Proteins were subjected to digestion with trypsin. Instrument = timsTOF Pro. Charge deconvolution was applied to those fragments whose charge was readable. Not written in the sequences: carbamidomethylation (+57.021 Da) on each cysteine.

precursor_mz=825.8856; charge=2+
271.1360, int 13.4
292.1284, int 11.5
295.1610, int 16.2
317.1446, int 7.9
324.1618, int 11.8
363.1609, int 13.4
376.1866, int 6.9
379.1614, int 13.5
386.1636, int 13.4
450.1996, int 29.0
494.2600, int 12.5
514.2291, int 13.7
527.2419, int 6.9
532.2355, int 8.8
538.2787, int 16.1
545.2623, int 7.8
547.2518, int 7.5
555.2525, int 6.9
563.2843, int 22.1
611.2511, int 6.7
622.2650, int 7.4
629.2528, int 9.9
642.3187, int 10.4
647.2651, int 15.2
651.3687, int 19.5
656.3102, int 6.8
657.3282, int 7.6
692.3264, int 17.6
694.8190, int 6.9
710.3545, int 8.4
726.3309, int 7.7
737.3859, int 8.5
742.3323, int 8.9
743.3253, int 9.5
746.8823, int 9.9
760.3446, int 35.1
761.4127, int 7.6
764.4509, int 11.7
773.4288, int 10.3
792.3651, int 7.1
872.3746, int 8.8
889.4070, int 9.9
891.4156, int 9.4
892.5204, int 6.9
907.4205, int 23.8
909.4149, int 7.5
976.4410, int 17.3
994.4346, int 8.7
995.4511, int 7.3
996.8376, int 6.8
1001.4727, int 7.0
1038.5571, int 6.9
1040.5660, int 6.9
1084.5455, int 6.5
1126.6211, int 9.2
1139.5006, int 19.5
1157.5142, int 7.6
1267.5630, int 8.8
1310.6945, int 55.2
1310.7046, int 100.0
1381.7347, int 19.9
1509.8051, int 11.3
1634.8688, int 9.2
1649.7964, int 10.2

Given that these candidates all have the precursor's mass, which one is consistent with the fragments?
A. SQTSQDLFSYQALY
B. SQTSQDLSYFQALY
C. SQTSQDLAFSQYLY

Option A, SQTSQDLFSYQALY.

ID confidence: very strong
Fragment ions:
  295.1610 y2
  317.1446 b3
  376.1866 internal DLF
  379.1614 internal SYQ
  386.1636 b4-18
  450.1996 internal SYQA
  494.2600 y4
  514.2291 b5-18
  532.2355 b5
  629.2528 b6-18
  647.2651 b6
  657.3282 y5
  742.3323 b7-18
  743.3253 b7-17
  760.3446 b7
  889.4070 b8-18
  891.4156 y7
  907.4205 b8
  976.4410 b9-18
  994.4346 b9
  1139.5006 b10-18
  1157.5142 b10
  1267.5630 b11-18